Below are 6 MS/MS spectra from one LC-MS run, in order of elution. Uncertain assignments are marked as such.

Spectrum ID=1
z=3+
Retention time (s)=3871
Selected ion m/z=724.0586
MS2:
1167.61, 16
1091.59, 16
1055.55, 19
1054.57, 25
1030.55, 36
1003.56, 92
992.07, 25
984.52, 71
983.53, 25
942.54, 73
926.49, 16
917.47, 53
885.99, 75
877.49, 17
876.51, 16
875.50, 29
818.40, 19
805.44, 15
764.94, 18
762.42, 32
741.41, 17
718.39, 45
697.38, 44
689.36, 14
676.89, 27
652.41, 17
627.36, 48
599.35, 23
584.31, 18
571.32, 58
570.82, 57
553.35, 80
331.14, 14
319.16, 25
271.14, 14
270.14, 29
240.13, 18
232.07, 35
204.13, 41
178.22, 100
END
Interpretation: RITVEYLQHIVEQK[GG]N[Deamidated]GK
Probability: 0.90
Other candidates: none
Explained peaks:
  204.13 y2
  319.16 y3
  570.82 b9++
  571.32 b9++ iso1
  584.31 y9++
  599.35 b5
  627.36 b10++
  676.89 b11++
  689.36 y5
  718.39 parent-NH3+++
  741.41 b12++
  762.42 b6
  805.44 b13++
  818.40 y6
  875.50 b7
  917.47 y7
  926.49 b14++
  1003.56 b8
  1030.55 y8
  1167.61 y9

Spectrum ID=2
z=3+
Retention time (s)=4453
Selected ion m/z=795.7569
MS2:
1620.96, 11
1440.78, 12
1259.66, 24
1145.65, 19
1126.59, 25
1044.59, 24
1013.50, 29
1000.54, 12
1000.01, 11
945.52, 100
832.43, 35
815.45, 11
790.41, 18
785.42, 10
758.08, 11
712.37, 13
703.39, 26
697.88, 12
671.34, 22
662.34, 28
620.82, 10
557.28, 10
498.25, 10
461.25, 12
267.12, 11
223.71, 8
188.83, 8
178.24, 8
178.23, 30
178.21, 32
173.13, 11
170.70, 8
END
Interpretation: LEK[GG]HYLDINTVLEK[GG]WQK
Probability: 0.90
Other candidates: none
Explained peaks:
  461.25 y3
  498.25 b7-H2O++
  620.82 b9++
  662.34 b10-H2O++
  671.34 b10++
  703.39 y4
  712.37 b11-NH3++
  832.43 y5
  945.52 y6
  1013.50 b7
  1044.59 y7
  1126.59 b8
  1259.66 y9

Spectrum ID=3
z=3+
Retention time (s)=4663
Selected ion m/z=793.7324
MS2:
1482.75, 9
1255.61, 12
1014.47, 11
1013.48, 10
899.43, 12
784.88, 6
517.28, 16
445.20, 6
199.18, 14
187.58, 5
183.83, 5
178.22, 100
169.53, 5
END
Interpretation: YK[GG]TNSSTKVLQDASNSIDHR with an M+1 precursor
Probability: 0.30
Other candidates: YKTNSSTK[GG]VLQDASNSIDHR with an M+1 precursor (prob. 0.30)
Explained peaks (first sequence):
  899.43 y8
  1014.47 y9
  1255.61 y11
  1482.75 y13

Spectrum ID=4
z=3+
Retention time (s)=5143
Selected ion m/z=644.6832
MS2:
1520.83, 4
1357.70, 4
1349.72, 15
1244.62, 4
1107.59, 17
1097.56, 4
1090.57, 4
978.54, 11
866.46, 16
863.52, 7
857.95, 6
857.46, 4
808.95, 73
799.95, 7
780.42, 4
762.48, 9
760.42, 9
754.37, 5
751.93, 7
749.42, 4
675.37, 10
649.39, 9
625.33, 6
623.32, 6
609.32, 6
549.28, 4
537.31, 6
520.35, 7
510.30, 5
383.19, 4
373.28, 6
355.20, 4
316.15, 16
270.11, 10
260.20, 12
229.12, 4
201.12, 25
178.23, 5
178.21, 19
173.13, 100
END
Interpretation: SIDPGLK[GG]EDTLQ[Deamidated]FLIK
Probability: 0.45
Other candidates: none
Explained peaks:
  173.13 a2
  201.12 b2
  229.12 int. ID
  260.20 y2
  270.11 int. DPG
  316.15 b3
  373.28 y3
  383.19 int. IDPG
  510.30 int. PGLK[GG]
  520.35 y4
  649.39 y5
  675.37 y10++
  754.37 int. PGLK[GG]ED
  760.42 y12++
  762.48 y6
  799.95 y13-H2O++
  808.95 y13++
  857.46 y14-H2O++
  857.95 y14-NH3++
  863.52 y7
  866.46 y14++
  978.54 y8
  1090.57 y9-NH3
  1107.59 y9
  1349.72 y10

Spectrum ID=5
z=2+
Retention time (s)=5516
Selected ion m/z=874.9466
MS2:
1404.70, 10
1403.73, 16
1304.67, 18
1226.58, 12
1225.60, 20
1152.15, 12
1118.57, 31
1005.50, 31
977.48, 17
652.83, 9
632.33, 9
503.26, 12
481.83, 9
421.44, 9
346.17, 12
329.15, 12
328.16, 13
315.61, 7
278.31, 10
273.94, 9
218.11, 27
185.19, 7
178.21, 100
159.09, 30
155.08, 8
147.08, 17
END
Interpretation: IK[GG]DYLEELWVQAQ
Probability: 0.99
Other candidates: none
Explained peaks:
  147.08 y1
  159.09 immonium W
  218.11 y2
  328.16 y3-H2O
  346.17 y3
  652.83 b9++
  1005.50 b7
  1118.57 b8
  1304.67 b9
  1403.73 b10

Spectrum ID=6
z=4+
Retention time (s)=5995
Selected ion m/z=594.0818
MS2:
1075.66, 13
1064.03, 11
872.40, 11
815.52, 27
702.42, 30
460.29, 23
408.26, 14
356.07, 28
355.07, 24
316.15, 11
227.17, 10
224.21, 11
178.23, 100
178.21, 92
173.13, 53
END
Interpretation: SIDPGLKEDTLQ[Deamidated]FLIK[GG]VVSR
Probability: 0.75
Other candidates: SIDPGLKEDTLQFLIK[GG]VVSR with an M+1 precursor (prob. 0.10)
Explained peaks (first sequence):
  173.13 a2
  316.15 b3
  408.26 y6++
  460.29 y4
  702.42 y5
  815.52 y6
  1075.66 y8

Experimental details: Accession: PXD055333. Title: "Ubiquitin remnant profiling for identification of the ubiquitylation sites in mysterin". The biological material was derived from Homo sapiens. Conditions of this sample: strain: HEK293T; material: cells; genotype: mysterin RZ finger mutant (H4509A) overexpression; extract: K-ε-GG ubiquitin remnant peptide enrichment. Cleavage enzyme: trypsin. Fragment spectra were generated by HCD and measured on Orbitrap Fusion Lumos.